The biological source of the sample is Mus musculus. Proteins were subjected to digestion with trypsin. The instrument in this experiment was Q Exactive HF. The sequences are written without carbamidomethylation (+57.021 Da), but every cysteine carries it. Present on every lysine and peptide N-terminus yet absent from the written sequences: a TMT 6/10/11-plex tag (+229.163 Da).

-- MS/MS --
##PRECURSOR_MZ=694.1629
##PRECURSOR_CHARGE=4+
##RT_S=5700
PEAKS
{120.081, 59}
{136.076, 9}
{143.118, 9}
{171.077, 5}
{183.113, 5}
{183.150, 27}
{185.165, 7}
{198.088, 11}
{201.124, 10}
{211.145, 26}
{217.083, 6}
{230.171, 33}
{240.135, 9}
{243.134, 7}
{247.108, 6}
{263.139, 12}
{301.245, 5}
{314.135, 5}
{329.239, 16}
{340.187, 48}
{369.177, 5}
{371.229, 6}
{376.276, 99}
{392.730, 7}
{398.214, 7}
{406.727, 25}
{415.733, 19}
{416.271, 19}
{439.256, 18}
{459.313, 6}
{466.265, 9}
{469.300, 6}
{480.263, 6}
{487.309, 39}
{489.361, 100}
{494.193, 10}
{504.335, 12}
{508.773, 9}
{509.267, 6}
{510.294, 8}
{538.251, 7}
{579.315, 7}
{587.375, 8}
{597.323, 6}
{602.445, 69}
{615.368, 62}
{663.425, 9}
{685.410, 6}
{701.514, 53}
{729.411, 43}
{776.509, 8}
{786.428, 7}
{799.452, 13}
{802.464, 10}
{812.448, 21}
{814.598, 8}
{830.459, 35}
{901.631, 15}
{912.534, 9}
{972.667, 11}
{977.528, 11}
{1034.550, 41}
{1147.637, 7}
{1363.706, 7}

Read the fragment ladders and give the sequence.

Since the precursor at m/z 694.1629 has charge 4+, its neutral mass is 2772.622 Da.

The y-ion series, read from the C-terminus, with a start of 19.018 (water plus a proton):
y1 376.276: +357.258 = K(+229.16)
y2 489.361: +113.085 = L/I
y3 602.445: +113.084 = L/I
y4 701.514: +99.069 = V
y5 814.598: +113.084 = L/I
y6 901.631: +87.033 = S
y7 972.667: +71.036 = A
From the last y ion to the whole peptide (MH+): 1800.96 = unidentified residues

b ions in order from the N-terminus, measured from a proton (1.007):
b1 329.239: +328.232 = V with the terminal +229.16
b2 416.271: +87.032 = S
b3 487.309: +71.038 = A
b4 615.368: +128.059 = Q
b5 729.411: +114.043 = N
b6 830.459: +101.048 = T
b7 977.528: +147.069 = F
b8 1034.550: +57.022 = G
b9 1147.637: +113.087 = L/I
b11 1363.706: +216.069 = a gap consistent with D + T, or E + S

From b 1363.706, y 972.667 and the neutral mass: 438.26 = unidentified residues

That gives VSAQNTFGL[216.069 Da][438.26 Da]ASLVLLK; these steps do not settle the rest. L = Leu or Ile.

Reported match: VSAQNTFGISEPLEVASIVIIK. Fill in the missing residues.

216.069 Da is SE, whose residues add up to 216.075.
438.26 Da is PLEV, whose residues add up to 438.248.
The peptide's calculated mass is 2772.604 Da.

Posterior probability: 99%
Annotated peaks: 489.361 = y2, 376.276 = y1, 602.445 = y3, 615.368 = b4, 120.081 = F immonium, 701.514 = y4, 340.187 = internal EPL, 729.411 = b5, 1034.550 = b8, 487.309 = b3, 830.459 = b6, 230.171 = intact tag, 183.150 = internal PL-CO, 211.145 = internal PL, 812.448 = b6-H2O, 416.271 = b2, 439.256 = internal PLEV, 329.239 = b1, 901.631 = y6, 977.528 = b7, 972.667 = y7, 201.124 = internal IS, 802.464 = a6, 814.598 = y5, 510.294 = internal PLEVA, 587.375 = a4, 1147.637 = b9, 243.134 = internal LE, 1363.706 = b11, 217.083 = internal SE, 371.229 = internal VASI, 469.300 = b3-H2O, 459.313 = a3, 597.323 = internal PLEVAS, 314.135 = internal SEP, 301.245 = a1, 183.113 = internal IS-H2O